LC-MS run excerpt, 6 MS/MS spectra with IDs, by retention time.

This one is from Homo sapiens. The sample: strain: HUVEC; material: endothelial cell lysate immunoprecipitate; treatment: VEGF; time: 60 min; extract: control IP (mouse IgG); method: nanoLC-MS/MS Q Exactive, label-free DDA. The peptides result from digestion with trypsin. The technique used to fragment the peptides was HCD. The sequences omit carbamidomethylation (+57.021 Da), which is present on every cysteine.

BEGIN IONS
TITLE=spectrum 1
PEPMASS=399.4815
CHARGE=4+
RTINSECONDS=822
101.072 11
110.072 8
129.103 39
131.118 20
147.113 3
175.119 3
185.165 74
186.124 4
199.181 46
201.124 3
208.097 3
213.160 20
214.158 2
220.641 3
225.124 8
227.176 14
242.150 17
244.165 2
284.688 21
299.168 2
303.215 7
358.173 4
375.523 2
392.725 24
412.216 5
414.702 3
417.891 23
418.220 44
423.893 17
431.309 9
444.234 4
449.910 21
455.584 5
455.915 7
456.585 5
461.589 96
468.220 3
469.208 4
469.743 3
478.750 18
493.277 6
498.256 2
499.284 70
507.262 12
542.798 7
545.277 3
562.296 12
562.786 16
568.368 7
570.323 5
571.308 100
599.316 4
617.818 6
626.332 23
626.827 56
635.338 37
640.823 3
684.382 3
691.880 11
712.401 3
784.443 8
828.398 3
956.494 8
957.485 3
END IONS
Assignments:
mz,ion
147.113,y1 +K
303.215,y2 +R
431.309,y3 +K
568.368,y4 +H
284.688,y4++
784.443,y6 +SE
392.725,y6++
956.494,y8 +GD
478.750,y8++
542.798,y9++ +K
571.308,y10++ +G
635.338,y11++ +Q
423.893,y11+++
691.880,y12++ +L
461.589,y12+++
499.284,y13+++ +L
213.160,b2 +VL
129.103,y1-H2O
469.743,y8-H2O++
626.332,y11-H2O++
626.827,y11-NH3++
185.165,a2
186.124,internal GK
199.181,internal LL-CO
227.176,internal LL
242.150,internal LQ
358.173,internal GKGD
101.072,immonium Q
110.072,immonium H
Rank 1: VLLQGKGDSEHKRK
Certainty: very high, 99%
Precursor error: +1.1 ppm
From protein: Myosin-9 (MYH9, P35579)
Order not fixed by the main ion series: G7-D8, S9-E10

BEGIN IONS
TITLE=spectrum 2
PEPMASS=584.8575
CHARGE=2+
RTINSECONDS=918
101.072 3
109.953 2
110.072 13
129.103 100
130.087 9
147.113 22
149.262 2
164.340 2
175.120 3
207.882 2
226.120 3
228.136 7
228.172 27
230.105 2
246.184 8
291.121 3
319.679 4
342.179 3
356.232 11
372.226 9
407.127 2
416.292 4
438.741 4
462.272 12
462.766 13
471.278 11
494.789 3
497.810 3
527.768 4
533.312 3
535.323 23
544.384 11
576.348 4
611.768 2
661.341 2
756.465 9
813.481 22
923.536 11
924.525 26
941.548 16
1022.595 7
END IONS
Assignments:
mz,ion
147.113,y1 +K
246.184,y2 +V
416.292,y4 +GL
544.384,y5 +K
756.465,y7 +PD
813.481,y8 +G
941.548,y9 +Q
471.278,y9++
535.323,y10++ +K
228.172,b2 +VK
356.232,b3 +Q
923.536,b9
462.272,b9++
1022.595,b10 +V
129.103,y1-H2O
130.087,y1-NH3
924.525,y9-NH3
462.766,y9-NH3++
576.348,prec-NH3++
101.072,immonium Q
Rank 1: VKQGPDKGLVK
Certainty: very high, 99%
Precursor error: +2.5 ppm
From protein: Unconventional myosin-Ie (MYO1E, Q12965)
Order not fixed by the main ion series: P5-D6, G8-L9

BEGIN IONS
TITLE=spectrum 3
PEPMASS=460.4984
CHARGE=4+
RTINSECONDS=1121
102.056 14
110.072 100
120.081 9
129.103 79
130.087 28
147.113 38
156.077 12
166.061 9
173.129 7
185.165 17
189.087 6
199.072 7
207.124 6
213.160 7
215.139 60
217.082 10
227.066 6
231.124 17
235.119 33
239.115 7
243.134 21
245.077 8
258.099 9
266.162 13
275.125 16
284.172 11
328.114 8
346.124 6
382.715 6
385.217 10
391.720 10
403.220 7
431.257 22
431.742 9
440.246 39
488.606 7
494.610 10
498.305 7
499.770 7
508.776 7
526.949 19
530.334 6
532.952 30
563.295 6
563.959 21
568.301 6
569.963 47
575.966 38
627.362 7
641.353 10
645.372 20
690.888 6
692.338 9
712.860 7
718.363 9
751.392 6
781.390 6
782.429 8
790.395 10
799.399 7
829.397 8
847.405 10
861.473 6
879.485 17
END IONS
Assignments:
mz,ion
147.113,y1 +K
284.172,y2 +H
385.217,y3 +T
498.305,y4 +L
645.372,y5 +F
782.429,y6 +H
391.720,y6++
879.485,y7 +P
440.246,y7++
508.776,y8++ +H
641.353,y10++ +KH
690.888,y11++ +V
494.610,y12+++ +T
532.952,y13+++ +D
575.966,y14+++ +E
243.134,b2 +LE
129.103,y1-H2O
130.087,y1-NH3
266.162,y2-H2O
627.362,y5-H2O
382.715,y6-H2O++
861.473,y7-H2O
499.770,y8-H2O++
568.301,y9-H2O++
215.139,a2
189.087,internal DT-CO
199.072,internal DT-H2O
207.124,internal HP-CO
217.082,internal DT
227.066,internal ED-H2O
235.119,internal HP
239.115,internal TH
245.077,internal ED
275.125,internal HH
328.114,internal EDT-H2O
346.124,internal EDT
403.220,internal KHH
102.056,immonium E
110.072,immonium H
120.081,immonium F
Rank 1: LEDTVKHHPHFLTHK
Certainty: very high, 99%
Precursor error: +3.1 ppm
From protein: Unconventional myosin-Ic (MYO1C, O00159)
Order not fixed by the main ion series: K6-H7

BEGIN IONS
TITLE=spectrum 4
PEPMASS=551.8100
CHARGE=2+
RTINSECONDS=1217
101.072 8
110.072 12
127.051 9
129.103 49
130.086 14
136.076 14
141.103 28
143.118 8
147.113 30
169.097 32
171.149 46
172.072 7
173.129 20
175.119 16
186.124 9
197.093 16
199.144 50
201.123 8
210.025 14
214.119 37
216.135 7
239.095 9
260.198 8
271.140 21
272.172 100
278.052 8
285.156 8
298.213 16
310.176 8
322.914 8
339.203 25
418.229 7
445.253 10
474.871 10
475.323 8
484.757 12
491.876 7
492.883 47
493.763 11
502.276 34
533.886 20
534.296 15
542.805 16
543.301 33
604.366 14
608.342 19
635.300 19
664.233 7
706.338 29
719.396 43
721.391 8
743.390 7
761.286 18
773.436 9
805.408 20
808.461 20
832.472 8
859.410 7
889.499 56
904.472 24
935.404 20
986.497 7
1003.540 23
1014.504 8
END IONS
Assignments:
mz,ion
147.113,y1 +K
260.198,y2 +I
475.323,y4 +SK
604.366,y5 +E
719.396,y6 +D
832.472,y7 +L
889.499,y8 +G
445.253,y8++
1003.540,y9 +N
502.276,y9++
214.119,b2 +VN
271.140,b3 +G
129.103,y1-H2O
130.086,y1-NH3
493.763,y9-NH3++
197.093,b2-NH3
186.124,a2
542.805,prec-H2O++
543.301,prec-NH3++
285.156,internal NGL
Rank 1: VNGLDESKIK
Certainty: very high, 99%
Precursor error: +2.2 ppm
From protein: Unconventional myosin-Ib (MYO1B, O43795)
Order not fixed by the main ion series: S7-K8

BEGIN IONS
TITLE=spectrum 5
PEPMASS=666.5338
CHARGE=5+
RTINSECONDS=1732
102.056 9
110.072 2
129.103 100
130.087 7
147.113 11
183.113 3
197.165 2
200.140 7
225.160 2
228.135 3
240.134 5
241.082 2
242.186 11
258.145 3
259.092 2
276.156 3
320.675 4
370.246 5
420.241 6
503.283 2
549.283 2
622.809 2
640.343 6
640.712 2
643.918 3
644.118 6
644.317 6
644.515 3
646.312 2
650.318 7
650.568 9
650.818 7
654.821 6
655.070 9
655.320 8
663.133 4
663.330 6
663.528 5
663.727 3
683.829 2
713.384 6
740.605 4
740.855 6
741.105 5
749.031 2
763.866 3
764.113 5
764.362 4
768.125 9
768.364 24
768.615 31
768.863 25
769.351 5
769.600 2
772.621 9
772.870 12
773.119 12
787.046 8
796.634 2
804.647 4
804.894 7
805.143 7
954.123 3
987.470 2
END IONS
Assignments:
mz,ion
147.113,y1 +K
276.156,y2 +E
503.283,y4 +NL
640.343,y5 +H
320.675,y5++
420.241,y7++ +AK
549.283,y9++ +EE
749.031,y18+++
787.046,y19+++ +N
954.123,y23+++
643.918,y26^5 +KQV
242.186,b2 +LK
370.246,b3 +Q
713.384,b6 +VED
129.103,y1-H2O
130.087,y1-NH3
258.145,y2-H2O
225.160,b2-NH3
663.133,prec-NH3^5
102.056,immonium E
110.072,immonium H
644.118,y26^5 iso1
644.317,y26^5 iso2
644.515,y26^5 iso3
663.330,prec-NH3^5 iso1
663.528,prec-NH3^5 iso2
663.727,prec-NH3^5 iso3
Rank 1: LKQVEDEKNSFREQLEEEEEAKHNLEK
Certainty: high, 90%
Precursor error: +3.2 ppm
From protein: Myosin-9 (MYH9, P35579)
Order not fixed by the main ion series: E5-D6, E7-K8, S10-E18, A21-K22, N24-L25

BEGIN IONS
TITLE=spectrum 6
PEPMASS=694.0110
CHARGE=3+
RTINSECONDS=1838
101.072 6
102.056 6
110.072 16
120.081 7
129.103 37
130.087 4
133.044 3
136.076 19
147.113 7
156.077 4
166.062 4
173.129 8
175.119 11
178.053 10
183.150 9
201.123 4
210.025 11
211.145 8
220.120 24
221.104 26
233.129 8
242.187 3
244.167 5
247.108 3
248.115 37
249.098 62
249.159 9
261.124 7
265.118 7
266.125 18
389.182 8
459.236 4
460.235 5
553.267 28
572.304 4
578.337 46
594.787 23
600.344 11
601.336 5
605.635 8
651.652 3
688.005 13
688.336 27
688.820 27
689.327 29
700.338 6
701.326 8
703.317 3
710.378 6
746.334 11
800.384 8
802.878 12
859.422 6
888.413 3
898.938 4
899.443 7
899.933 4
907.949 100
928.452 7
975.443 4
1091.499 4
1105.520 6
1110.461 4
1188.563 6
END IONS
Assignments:
mz,ion
175.119,y1 +R
460.235,y7++
1105.520,y9 +GE
553.267,y9++
688.820,y12++ +GVD
746.334,y13++ +D
802.878,y14++ +L
859.422,y15++ +L
907.949,y16++ +P
605.635,y16+++
266.125,b2 +QH
898.938,y16-H2O++
899.443,y16-NH3++
248.115,b2-H2O
249.098,b2-NH3
459.236,b4-NH3
101.072,a1
688.005,prec-H2O+++
688.336,prec-NH3+++
183.150,internal PL-CO
211.145,internal PL
102.056,immonium E
110.072,immonium H
120.081,immonium F
133.044,immonium C(cam)
689.327,y12++ iso1
Rank 1: QHPLLDGVDGECPFPSRR
Certainty: high, 90%
Precursor error: +7.5 ppm
From protein: DISP complex protein LRCH3 (LRCH3, Q96II8)
Order not fixed by the main ion series: Q1-H2, G7-D9, G10-E11, C12-R17